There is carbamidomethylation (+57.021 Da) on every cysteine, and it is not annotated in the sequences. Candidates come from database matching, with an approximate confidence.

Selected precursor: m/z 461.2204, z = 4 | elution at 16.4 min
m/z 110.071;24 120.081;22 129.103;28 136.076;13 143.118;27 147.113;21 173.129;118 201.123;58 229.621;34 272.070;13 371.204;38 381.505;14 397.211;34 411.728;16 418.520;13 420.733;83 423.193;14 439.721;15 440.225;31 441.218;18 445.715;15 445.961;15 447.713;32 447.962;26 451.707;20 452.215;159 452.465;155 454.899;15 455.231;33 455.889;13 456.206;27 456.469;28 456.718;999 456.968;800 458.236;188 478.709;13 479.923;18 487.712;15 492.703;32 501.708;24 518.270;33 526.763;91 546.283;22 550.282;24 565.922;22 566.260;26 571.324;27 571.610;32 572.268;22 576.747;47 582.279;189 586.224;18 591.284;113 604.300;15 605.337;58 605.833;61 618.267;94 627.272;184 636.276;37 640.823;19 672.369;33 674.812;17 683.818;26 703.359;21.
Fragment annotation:
m/z 110.07: Imm-H
m/z 120.08: Imm-F
m/z 129.10: y1-H2O
m/z 147.11: y1
m/z 173.13: LS-CO internal
m/z 201.12: LS internal
m/z 229.62: y4 2+
m/z 272.07: b2-H2O
m/z 371.20: y3
m/z 411.73: y8-H2O 2+
m/z 420.73: y8 2+
m/z 440.23: y4-H2O
m/z 456.72: p-H2O 4+
m/z 456.97: p-NH3 4+
m/z 458.24: y4
m/z 479.92: y13 3+
m/z 492.70: b8-H2O 2+
m/z 501.71: b8 2+
m/z 518.27: y14 3+
m/z 546.28: y10 2+
m/z 565.92: b15 3+
m/z 566.26: b15 3+ isotope
m/z 571.32: y5
m/z 571.61: y15 3+
m/z 576.75: b10-H2O 2+
m/z 586.22: b5-H2O
m/z 627.27: b11-H2O 2+
m/z 636.28: b11 2+
m/z 672.37: y6
m/z 683.82: b12-H2O 2+
Proposed peptides: {"ECDKAFNHPATLSSHK": "confident, 99%"}
PTMs: only the fixed ones
Molecular formula: C78H120N24O26S
Calculated monoisotopic mass: 1840.8526 Da
Precursor mass error: -0.1 ppm
Share of listed intensity explained: 68%
Residues whose order the peaks leave open: K4-F6, N7-H8, P9-A10, S14-H15

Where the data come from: Experimental condition: run type: standard. Fragmentation: HCD. Origin: chemical peptide synthesis.